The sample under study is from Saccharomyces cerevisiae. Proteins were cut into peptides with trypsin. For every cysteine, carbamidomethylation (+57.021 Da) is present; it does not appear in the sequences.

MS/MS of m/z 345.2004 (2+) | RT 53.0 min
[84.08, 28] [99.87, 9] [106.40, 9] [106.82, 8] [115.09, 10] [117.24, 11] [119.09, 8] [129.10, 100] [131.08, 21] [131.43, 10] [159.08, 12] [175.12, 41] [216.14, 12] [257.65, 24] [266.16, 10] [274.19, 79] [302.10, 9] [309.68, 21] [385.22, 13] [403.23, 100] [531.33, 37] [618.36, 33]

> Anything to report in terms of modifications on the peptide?
Modifications to report: none.

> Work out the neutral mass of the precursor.
Evaluating 2 × (m/z − 1.00728) gives 688.386 Da.

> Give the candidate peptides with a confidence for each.
ASLTAAR
How sure: probable, 90%
Could also be: -

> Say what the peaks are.
a2 (131.08); b2 (159.08); y1 (175.12); y5-NH3^2 (257.65); y5^2 (266.16); y6^2 (309.68); y5 (531.33); y6 (618.36)

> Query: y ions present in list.
y1, y5 and y6.

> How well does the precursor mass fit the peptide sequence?
Since the calculated m/z is 345.2007, the error works out to -0.8 ppm.